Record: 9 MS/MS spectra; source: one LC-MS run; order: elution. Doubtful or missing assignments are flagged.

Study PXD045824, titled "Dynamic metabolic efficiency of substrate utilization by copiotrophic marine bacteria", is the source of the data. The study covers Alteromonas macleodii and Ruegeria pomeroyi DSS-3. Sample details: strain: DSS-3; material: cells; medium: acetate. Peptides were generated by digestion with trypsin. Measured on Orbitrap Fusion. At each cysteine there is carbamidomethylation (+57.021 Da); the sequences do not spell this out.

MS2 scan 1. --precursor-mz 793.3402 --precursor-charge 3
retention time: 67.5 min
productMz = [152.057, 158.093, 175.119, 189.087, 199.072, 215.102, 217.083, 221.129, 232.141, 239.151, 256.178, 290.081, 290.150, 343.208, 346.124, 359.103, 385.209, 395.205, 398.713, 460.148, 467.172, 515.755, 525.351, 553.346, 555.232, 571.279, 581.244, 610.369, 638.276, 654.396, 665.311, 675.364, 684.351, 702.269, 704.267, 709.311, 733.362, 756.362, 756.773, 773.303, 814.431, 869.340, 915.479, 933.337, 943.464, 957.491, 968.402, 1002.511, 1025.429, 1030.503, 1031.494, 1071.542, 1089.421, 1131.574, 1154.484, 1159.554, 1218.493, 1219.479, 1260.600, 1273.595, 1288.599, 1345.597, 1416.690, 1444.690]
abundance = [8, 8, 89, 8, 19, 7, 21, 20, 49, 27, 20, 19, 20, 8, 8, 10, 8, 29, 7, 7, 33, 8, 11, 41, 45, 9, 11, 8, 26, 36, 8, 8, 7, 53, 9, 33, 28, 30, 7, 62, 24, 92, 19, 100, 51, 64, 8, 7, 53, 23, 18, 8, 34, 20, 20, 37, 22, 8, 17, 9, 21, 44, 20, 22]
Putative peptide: VRSPLTCESEEGVCAM(ox)CYGR isolated at M+1
Match confidence: firm
Modifications: oxidation on M16 | Molecular formula: C94H153N29O35S4 | Bond coverage: 17 of 19 | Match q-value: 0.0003 | Protein: DNA-directed RNA polymerase subunit beta' (rpoC, Q5LMQ6) | Protein positions: 879-898 | Order not fixed by the main ion series: V1-R2, P4-L5
Assignments: 158.093 [y1-NH3], 175.119 [y1], 189.087 [int. ES-CO], 199.072 [int. ES-H2O], 217.083 [int. ES], 232.141 [y2], 239.151 [b2-NH3], 256.178 [b2], 290.081 [int. CE], 343.208 [b3], 346.124 [int. ESE], 395.205 [y3], 398.713 [b7-H2O(2+)], 467.172 [y7(2+)], 515.755 [b9(2+)], 525.351 [a5], 553.346 [b5], 555.232 [y4], 571.279 [b10-H2O(2+)], 638.276 [y5-CH4SO], 654.396 [b6], 702.269 [y5], 709.311 [y6-CH4SO], 773.303 [y6], 814.431 [b7], 869.340 [y7-CH4SO], 933.337 [y7], 943.464 [b8], 968.402 [y8-CH4SO], 1002.511 [a9], 1025.429 [y9-CH4SO], 1030.503 [b9], 1089.421 [y9], 1159.554 [b10], 1218.493 [y10], 1288.599 [b11], 1345.597 [b12], 1444.690 [b13]

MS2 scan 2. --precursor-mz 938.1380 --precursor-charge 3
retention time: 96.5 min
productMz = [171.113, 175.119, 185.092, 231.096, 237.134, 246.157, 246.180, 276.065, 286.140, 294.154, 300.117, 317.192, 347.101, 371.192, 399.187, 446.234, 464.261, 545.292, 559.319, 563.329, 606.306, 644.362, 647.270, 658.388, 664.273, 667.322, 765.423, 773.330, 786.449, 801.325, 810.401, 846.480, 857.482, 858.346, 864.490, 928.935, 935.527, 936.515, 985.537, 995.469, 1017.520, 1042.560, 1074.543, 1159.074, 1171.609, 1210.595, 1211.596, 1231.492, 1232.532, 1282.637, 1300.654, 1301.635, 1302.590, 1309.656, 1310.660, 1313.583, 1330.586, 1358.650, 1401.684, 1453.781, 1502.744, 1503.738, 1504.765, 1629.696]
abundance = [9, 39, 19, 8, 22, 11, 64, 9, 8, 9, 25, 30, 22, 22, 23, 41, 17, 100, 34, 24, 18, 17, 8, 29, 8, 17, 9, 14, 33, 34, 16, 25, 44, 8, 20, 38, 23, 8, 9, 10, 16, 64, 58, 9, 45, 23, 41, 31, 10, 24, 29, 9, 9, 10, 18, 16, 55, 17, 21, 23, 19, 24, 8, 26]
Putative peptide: VHGVAVTTVACDVTTEEGQAQVIEAAR isolated at M+1
Match confidence: firm
Modifications: only the fixed ones | Molecular formula: C117H195N35O43S | Bond coverage: 22 of 26 | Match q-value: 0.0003 | Protein: Oxidoreductase, short chain dehydrogenase/reductase family (SPO2692, Q5LQ04) | Protein positions: 54-80 | Order not fixed by the main ion series: V1-H2, V4-A5, C11-D12
Assignments: 171.113 [int. VA], 175.119 [y1], 231.096 [int. TE], 237.134 [b2], 246.157 [y2], 276.065 [int. CD], 294.154 [b3], 317.192 [y3], 347.101 [int. ACD], 446.234 [y4], 464.261 [b5], 559.319 [y5], 563.329 [b6], 658.388 [y6], 765.423 [b8], 786.449 [y7], 846.480 [b9-H2O], 857.482 [y8], 864.490 [b9], 935.527 [b10], 985.537 [y9], 1042.560 [y10], 1171.609 [y11], 1210.595 [b12], 1211.596 [b12+i], 1282.637 [y12-H2O], 1300.654 [y12], 1309.656 [b13], 1310.660 [b13+i], 1401.684 [y13], 1502.744 [y14], 1503.738 [y14+i]

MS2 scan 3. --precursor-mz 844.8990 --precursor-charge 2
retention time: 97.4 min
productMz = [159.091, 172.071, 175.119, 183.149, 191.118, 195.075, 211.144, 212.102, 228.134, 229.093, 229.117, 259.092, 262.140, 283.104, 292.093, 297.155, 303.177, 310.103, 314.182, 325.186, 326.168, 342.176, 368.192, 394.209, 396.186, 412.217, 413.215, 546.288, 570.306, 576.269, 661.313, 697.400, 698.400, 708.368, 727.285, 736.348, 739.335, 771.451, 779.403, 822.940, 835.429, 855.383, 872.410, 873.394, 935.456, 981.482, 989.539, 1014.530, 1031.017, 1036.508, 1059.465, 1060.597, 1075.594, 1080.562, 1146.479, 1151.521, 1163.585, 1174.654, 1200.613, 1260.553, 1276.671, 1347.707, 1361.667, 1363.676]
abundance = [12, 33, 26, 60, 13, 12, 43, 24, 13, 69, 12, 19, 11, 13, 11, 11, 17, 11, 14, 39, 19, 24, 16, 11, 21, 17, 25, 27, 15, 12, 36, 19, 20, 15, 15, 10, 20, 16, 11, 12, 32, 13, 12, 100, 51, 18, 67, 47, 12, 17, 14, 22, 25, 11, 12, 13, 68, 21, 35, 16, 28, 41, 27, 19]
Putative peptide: FAPLNSWPDN(deam)GNLDK
Match confidence: good
Modifications: deamidation on N10 | Molecular formula: C76H109N19O25 | Bond coverage: 6 of 14 | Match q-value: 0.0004 | Protein: Catalase-peroxidase (katG, Q5LLG6) | Protein positions: 120-134 | Order not fixed by the main ion series: F1-L4, N5-S6, P8-D9, G11-L13, D14-K15
Assignments: 159.091 [imm W], 191.118 [a2], 262.140 [y2], 546.288 [y5], 661.313 [y6], 855.383 [y8-H2O], 873.394 [y8], 1059.465 [y9], 1260.553 [y11]

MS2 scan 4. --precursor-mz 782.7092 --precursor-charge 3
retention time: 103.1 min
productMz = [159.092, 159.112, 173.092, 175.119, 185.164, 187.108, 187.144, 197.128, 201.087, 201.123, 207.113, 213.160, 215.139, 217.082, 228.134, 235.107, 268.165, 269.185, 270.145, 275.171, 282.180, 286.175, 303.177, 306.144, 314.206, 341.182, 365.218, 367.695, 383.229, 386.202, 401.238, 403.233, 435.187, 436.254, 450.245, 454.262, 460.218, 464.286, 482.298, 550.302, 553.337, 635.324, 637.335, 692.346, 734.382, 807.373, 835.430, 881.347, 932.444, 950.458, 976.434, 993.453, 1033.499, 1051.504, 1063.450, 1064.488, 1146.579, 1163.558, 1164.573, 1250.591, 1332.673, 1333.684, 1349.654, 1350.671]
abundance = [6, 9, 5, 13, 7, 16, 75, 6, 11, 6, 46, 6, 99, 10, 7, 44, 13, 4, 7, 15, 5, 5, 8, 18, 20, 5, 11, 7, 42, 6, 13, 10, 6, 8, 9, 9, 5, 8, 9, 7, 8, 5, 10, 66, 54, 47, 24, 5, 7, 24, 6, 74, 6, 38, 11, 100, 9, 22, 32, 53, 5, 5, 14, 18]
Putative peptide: AYAEGGATCLSVLTDTPSFQGAK isolated at M+2
Match confidence: firm
Modifications: only the fixed ones | Molecular formula: C101H158N26O36S | Bond coverage: 13 of 22 | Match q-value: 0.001 | Protein: Indole-3-glycerol phosphate synthase (trpC, Q5LRH7) | Protein positions: 82-104 | Order not fixed by the main ion series: A1-Y2, G5-C9, L10-V12, G21-K23
Assignments: 201.123 [y2-NH3], 207.113 [a2], 235.107 [b2], 275.171 [y3], 306.144 [b3], 314.206 [int. VLT], 367.695 [y7(2+)], 386.202 [y4-NH3], 401.238 [int. SVLT], 403.233 [y4], 435.187 [b4], 460.218 [int. CLSV], 550.302 [y5], 637.335 [y6], 734.382 [y7], 835.430 [y8], 881.347 [b9], 932.444 [y9-H2O], 950.458 [y9], 1033.499 [y10-H2O], 1051.504 [y10], 1063.450 [b11-H2O], 1146.579 [y11-H2O], 1164.573 [y11], 1332.673 [y13-H2O], 1333.684 [y13-H2O+i]

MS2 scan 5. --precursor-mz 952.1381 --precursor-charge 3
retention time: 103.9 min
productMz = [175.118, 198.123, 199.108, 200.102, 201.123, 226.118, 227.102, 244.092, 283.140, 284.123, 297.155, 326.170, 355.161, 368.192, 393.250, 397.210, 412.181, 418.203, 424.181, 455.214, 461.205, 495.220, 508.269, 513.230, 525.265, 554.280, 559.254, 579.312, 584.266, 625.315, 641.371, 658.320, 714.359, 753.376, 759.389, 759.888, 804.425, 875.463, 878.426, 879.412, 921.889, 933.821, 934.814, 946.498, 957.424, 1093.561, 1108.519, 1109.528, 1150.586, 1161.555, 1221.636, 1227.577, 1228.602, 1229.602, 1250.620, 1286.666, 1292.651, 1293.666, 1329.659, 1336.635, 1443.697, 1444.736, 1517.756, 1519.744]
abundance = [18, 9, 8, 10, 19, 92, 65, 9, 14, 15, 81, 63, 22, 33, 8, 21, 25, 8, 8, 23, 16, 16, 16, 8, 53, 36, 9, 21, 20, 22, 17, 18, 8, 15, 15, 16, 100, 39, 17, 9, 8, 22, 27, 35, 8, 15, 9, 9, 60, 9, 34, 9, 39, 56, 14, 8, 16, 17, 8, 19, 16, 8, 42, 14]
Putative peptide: DLPEVAQPDAASAAPQAAGFAAPQADFVK isolated at M+1
Match confidence: firm
Modifications: none | Molecular formula: C127H193N33O42 | Bond coverage: 16 of 28 | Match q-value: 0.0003 | Protein: PAS domain-containing protein (SPO1943, Q5LS27) | Protein positions: 190-218 | Order not fixed by the main ion series: D1-P3, P8-A14, P15-Q16, P23-Q24, F27-K29
Assignments: 200.102 [int. AAG], 201.123 [a2], 284.123 [int. PDA], 297.155 [int. AQP], 326.170 [b3], 355.161 [int. PDAA], 368.192 [int. AAPQ], 393.250 [y3], 397.210 [int. PEVA], 412.181 [int. AQPD], 455.214 [b4], 508.269 [y4], 513.230 [int. PDAASA], 525.265 [int. PEVAQ], 554.280 [b5], 579.312 [y5], 625.315 [b6], 658.320 [int. PQADFV], 753.376 [b7], 759.389 [y15(2+)], 759.888 [y15(2+)+i], 804.425 [y7], 875.463 [y8], 946.498 [y9], 1093.561 [y10], 1150.586 [y11], 1221.636 [y12], 1292.651 [y13], 1336.635 [b14], 1517.756 [y15]

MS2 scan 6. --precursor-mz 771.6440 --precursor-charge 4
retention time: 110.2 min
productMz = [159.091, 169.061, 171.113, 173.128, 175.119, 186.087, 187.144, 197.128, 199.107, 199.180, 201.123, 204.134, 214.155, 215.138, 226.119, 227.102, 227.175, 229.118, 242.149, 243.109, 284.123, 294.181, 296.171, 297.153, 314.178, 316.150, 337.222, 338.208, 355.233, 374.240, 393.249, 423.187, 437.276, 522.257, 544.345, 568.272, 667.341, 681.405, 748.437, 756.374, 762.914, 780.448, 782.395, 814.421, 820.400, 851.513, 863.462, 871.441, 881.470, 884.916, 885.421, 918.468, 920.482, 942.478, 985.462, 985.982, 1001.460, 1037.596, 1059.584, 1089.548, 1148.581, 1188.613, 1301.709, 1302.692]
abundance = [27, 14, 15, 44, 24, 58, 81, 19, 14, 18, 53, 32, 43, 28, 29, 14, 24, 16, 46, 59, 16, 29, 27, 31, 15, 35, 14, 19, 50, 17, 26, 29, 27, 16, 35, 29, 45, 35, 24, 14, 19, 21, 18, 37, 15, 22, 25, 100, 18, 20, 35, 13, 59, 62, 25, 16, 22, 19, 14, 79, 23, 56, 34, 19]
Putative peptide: TLPTSGPQVICGPGENAGVVDIGDGQAVVFK isolated at M+1
Match confidence: good
Modifications: only the fixed ones | Molecular formula: C134H216N36O45S | Bond coverage: 9 of 30 | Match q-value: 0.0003 | Protein: Phosphoribosylformylglycinamidine synthase subunit PurL (purL, Q5LS98) | Protein positions: 59-89 | Order not fixed by the main ion series: T1-L2, P3-Q8, I10-V20, D21-I22, G25-V28, F30-K31
Assignments: 187.144 [a2], 197.128 [y3(2+)], 215.138 [b2], 294.181 [y2], 393.249 [y3], 748.437 [y7], 782.395 [b8], 863.462 [y8], 881.470 [b9], 920.482 [y9], 1148.581 [y11]

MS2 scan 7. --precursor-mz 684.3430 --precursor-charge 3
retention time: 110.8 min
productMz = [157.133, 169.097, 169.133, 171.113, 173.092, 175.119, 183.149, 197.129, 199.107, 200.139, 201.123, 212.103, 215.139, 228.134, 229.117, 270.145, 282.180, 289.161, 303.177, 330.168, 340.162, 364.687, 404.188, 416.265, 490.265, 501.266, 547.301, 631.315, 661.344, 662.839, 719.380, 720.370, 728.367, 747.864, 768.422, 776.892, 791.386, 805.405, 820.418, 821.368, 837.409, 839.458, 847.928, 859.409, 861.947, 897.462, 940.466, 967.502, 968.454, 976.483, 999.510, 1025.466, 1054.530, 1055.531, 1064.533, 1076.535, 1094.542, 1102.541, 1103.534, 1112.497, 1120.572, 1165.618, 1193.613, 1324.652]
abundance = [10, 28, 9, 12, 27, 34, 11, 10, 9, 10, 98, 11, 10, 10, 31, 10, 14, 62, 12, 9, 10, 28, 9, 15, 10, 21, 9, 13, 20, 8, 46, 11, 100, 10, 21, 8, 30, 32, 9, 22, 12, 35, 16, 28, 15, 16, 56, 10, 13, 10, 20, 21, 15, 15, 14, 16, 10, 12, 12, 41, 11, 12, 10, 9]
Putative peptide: KSDGLPIGAVSGFCNMLQR isolated at M+1
Match confidence: firm
Modifications: only the fixed ones | Molecular formula: C87H144N26O27S2 | Bond coverage: 11 of 18 | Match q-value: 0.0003 | Protein: DNA polymerase I (polA, Q5LLS7) | Protein positions: 32-50 | Order not fixed by the main ion series: K1-L5, P6-G8, G12-F13
Assignments: 175.119 [y1], 199.107 [b2-NH3], 228.134 [int. GAV], 303.177 [y2], 416.265 [y3], 501.266 [b5], 547.301 [y4], 661.344 [y5], 768.422 [b8], 821.368 [y6], 839.458 [b9], 1025.466 [y8], 1112.497 [y9]

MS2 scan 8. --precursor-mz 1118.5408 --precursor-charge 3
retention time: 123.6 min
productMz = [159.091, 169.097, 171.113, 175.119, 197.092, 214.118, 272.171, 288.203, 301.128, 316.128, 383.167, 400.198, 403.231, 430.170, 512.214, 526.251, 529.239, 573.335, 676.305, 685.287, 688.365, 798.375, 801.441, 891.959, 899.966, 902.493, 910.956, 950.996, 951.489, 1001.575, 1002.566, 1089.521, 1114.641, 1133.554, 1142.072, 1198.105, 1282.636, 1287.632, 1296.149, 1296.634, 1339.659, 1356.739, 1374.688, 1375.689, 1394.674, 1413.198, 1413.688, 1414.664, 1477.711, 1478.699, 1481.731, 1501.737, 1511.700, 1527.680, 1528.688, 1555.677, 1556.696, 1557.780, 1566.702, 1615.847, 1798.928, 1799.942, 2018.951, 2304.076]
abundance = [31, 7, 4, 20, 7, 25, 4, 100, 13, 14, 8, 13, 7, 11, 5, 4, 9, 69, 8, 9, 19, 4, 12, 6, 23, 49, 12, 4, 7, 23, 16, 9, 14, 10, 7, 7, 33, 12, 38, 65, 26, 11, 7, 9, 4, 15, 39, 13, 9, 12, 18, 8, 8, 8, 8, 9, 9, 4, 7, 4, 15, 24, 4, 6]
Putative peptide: none found

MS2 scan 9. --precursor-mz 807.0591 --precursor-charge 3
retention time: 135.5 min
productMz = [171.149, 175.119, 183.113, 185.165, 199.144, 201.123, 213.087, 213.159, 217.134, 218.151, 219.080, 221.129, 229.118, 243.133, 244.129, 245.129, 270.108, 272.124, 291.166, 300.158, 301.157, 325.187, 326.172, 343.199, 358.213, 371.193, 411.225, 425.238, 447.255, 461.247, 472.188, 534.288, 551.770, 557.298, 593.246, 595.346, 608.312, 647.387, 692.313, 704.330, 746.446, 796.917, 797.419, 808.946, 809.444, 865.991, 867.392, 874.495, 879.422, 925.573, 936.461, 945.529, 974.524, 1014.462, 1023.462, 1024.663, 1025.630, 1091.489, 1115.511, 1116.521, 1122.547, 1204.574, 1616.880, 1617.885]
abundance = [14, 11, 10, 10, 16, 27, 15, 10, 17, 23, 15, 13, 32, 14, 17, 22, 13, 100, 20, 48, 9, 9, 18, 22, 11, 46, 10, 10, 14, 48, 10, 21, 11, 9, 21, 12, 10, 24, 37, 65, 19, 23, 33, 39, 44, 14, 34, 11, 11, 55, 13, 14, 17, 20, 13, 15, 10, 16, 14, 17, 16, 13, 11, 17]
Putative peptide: IEGIGFFDPDIVTFYGADGTGAR isolated at M+1
Match confidence: firm
Modifications: none | Molecular formula: C111H160N26O35 | Bond coverage: 11 of 22 | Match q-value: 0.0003 | Protein: Uncharacterized protein (SPO0300, Q5LX80) | Protein positions: 89-111 | Order not fixed by the main ion series: I1-E2, I4-D8, P9-D10, G16-D18, G19-A22
Assignments: 175.119 [y1], 243.133 [b2], 300.158 [b3], 326.172 [int. PDI], 425.238 [int. PDIV], 461.247 [y5], 704.330 [y8], 867.392 [y9], 879.422 [b8], 1014.462 [y10], 1091.489 [b10], 1115.511 [y11], 1116.521 [y11+i], 1204.574 [b11]